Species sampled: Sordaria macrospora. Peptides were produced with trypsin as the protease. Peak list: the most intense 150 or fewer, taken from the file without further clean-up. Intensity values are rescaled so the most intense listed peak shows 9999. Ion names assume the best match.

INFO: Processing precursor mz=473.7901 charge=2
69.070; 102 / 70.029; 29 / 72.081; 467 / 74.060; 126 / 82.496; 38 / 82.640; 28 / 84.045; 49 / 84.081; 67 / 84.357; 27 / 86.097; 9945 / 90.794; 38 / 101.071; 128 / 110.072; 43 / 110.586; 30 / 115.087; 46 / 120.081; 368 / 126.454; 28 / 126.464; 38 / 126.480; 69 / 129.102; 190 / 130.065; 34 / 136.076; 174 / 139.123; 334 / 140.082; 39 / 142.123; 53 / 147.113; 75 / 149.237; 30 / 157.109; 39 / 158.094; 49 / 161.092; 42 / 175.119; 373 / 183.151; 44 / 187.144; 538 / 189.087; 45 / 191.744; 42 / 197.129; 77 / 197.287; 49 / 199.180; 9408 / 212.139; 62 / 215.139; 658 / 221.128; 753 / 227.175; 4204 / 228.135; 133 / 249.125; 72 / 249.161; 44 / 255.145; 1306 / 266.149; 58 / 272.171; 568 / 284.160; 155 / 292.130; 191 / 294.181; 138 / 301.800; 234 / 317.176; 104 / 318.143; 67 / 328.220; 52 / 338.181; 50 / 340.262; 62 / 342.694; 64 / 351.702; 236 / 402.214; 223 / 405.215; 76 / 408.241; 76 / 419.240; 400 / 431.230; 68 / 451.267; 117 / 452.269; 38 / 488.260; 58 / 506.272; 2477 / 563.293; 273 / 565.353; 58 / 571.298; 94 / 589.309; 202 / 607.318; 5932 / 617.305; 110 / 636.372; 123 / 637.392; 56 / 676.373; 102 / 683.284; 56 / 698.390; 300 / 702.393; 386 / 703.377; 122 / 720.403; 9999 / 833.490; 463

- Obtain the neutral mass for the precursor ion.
  The value is 945.566 Da, the product of (m/z − 1.00728) and 2.

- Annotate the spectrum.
  175.119 is y1+ | 272.171 is y2+ | 419.240 is y3+ | 506.272 is y4+ | 607.318 is y5+ | 720.403 is y6+ | 833.490 is y7+ | 227.175 is b2+ | 340.262 is b3+ | 157.109 is y1-H2O+ | 158.094 is y1-NH3+ | 255.145 is y2-NH3+ | 402.214 is y3-NH3+ | 488.260 is y4-H2O+ | 589.309 is y5-H2O+ | 702.393 is y6-H2O+ | 703.377 is y6-NH3+ | 351.702 is y6-H2O++ | 408.241 is y7-H2O++ | 199.180 is a2+ | 161.092 is int TS-CO | 187.144 is int IT-CO | 189.087 is int TS | 197.129 is int IT-H2O | 215.139 is int IT | 328.220 is int IIT | 74.060 is immonium T | 86.097 is immonium L/I | 120.081 is immonium F

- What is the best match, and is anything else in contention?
  LIITSFPR
Confidence in the match: very strong, 99%

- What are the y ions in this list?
  y1, y2, y3, y4, y5, y6 and y7.

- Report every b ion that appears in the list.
  b2 and b3.

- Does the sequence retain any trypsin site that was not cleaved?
  Count: 0.

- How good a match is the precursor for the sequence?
  The m/z calculates to 473.7897, so the error is +0.9 ppm.